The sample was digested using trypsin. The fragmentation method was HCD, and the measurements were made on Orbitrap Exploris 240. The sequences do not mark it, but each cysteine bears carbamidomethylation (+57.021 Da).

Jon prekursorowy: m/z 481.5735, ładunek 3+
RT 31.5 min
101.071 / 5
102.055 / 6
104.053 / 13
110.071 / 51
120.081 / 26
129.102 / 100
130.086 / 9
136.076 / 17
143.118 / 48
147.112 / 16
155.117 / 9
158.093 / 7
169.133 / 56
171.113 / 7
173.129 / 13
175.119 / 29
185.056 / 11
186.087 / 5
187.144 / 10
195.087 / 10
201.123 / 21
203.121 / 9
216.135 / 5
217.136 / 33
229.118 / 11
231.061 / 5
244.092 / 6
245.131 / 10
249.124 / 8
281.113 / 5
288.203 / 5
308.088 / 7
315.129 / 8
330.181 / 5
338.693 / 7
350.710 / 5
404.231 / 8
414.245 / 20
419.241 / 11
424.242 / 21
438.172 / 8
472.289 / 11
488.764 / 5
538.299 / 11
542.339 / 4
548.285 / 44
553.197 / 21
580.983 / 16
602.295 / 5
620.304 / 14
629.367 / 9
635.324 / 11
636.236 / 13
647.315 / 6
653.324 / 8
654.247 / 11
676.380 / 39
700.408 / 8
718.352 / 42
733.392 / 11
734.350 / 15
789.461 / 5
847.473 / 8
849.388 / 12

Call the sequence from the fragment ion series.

Neutral precursor mass: 1441.699 Da, from m/z 481.5735 at charge 3+.

y ions in order from the C-terminus, measured from water plus a proton (19.018):
y1 175.119: +156.101 = R
y2 288.203: +113.084 = L/I
y3 419.241: +131.038 = M
y4 548.285: +129.044 = E
y5 676.380: +128.095 = K
y6 789.461: +113.081 = L/I
Difference between MH+ and the last y ion: 653.24 = residues not identified by this step

b series, read from the N-terminus, beginning at a proton (1.007):
b2 195.087: +194.080 = a gap that may be G + H (this step gives no order)
b4 438.172: +243.085 = a gap that may be D + Q, or E + N, or G + W (this step gives no order)
b5 553.197: +115.025 = D
b6 654.247: +101.050 = T

Together the steps give [194.080][243.085]DTLKEMLR, with each open stretch written as its mass. Each L may be isoleucine.

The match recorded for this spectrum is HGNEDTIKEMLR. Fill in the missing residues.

194.080: HG, 194.080 by calculation
243.085: NE, 243.086 by calculation
Total: 1441.698 Da calculated, 1441.699 Da from the precursor.

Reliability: 99%
Fragment assignments: y1 at 175.119, y2 at 288.203, y3 at 419.241, y4 at 548.285, y5 at 676.380, y5^2 at 338.693, y6 at 789.461, y11^2 at 653.324, b2 at 195.087, b4 at 438.172, b5 at 553.197, b6 at 654.247, y1-17 at 158.093, y5-17^2 at 330.181, b6-18 at 636.236, imm E at 102.055, imm M at 104.053, imm H at 110.071